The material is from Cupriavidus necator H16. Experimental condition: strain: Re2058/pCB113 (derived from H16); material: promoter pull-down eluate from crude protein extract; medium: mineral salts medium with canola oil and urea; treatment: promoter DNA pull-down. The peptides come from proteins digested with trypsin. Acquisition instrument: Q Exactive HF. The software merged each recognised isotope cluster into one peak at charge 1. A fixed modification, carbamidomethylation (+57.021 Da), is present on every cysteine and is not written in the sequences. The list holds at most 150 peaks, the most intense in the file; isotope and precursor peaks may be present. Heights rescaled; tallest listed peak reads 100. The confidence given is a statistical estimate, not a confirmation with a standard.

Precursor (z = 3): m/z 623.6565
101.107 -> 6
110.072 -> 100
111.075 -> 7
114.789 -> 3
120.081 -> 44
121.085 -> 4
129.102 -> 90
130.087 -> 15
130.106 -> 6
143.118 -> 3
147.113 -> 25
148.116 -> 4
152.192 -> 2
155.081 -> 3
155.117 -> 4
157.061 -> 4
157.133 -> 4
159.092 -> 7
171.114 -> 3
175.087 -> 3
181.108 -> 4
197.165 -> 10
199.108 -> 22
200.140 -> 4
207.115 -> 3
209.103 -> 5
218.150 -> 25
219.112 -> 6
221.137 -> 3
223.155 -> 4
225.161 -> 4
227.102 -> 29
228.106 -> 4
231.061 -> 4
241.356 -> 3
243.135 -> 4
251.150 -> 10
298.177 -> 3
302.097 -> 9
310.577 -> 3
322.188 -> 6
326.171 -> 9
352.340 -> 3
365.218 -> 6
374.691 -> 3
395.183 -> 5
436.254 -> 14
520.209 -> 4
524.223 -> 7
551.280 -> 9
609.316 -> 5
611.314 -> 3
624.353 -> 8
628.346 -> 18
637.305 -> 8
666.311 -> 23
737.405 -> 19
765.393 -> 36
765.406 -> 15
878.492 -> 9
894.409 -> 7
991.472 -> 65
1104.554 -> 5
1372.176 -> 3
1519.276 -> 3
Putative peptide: KIEWAHLPEVN(deam)DAFAK - confident, 99%
Bonds covered: 10 of 15
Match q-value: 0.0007
Protein match: Trigger factor (tig, Q0KBK5)
Protein positions: 251-266
Fragment ions:
y1 147.11
y2 218.15
y3 365.22
y4 436.25
y5 551.28
y6 666.31
y8 894.41
y9 991.47
y10 1104.55
b5 628.35
b6 765.41
b7 878.49
y1-18 129.10
y1-17 130.09
y2-18 200.14
b2-17 225.16
b5-17 611.31
b6-17(2+) 374.69
a1 101.11
a6 737.41
AH-28 internal 181.11
PE-28 internal 199.11
AH internal 209.10
AF internal 219.11
HL-28 internal 223.16
PE internal 227.10
N(deam)D internal 231.06
IE internal 243.14
HL internal 251.15
N(deam)DA internal 302.10
AHL internal 322.19
PEV internal 326.17
WAH internal 395.18
EWAH internal 524.22
imm(H) 110.07
imm(F) 120.08
imm(W) 159.09
imm(H) iso1 111.08
imm(F) iso1 121.09
y1-18 iso1 130.11
y1 iso1 148.12
PE internal iso1 228.11